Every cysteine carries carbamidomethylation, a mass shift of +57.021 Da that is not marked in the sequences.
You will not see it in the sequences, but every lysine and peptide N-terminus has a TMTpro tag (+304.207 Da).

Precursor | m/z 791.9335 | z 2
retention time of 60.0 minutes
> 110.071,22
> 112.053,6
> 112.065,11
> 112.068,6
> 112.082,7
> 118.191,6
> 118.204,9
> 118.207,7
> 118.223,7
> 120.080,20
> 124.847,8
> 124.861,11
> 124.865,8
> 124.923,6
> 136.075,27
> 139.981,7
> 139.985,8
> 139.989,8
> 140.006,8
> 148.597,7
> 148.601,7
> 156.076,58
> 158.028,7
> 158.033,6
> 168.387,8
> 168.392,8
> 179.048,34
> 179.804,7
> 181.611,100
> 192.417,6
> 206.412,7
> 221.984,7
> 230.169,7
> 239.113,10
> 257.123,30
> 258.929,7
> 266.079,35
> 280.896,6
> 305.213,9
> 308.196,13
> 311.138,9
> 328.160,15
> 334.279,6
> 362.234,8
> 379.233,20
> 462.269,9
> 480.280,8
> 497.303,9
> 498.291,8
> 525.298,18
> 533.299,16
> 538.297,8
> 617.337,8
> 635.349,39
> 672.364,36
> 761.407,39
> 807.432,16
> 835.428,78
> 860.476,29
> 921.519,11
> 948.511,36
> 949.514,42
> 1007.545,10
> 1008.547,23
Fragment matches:
imm H: 110.071
imm F: 120.080
imm Y: 136.075
y1: 156.076
y2-H2O: 239.113
y2: 257.123
intact tag: 305.213
internal IPP: 308.196
y3: 328.160
b1: 362.234
internal PPLA: 379.233
internal PPLAT: 480.280
a2: 497.303
b2: 525.298
y5: 538.297
y6-H2O: 617.337
y6: 635.349
b3: 672.364
a4: 807.432
b4: 835.428
b5: 948.511
b5 13C: 949.514
Peptide candidates:
* GYFYIPPLATH: 99%
Mods: only the fixed ones
Elemental formula: C72[13C]7H112N14[15N]2O18
Precursor error: +0.5 ppm
Matched intensity: 49%
Backbone bonds with an ion: 9 of 10
Protein match: Membrane cofactor protein (CD46, P15529)
Measured neutral mass: 1581.852 Da
Specificity: one end was not made by the enzyme
Order not fixed by the main ion series: P7-L8

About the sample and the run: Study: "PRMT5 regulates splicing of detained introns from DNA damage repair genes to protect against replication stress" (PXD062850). Sample origin: Homo sapiens. Recorded for this sample: material: Merkel cell carcinoma cells. Digestion was done with trypsin. These are HCD spectra acquired on Orbitrap Eclipse.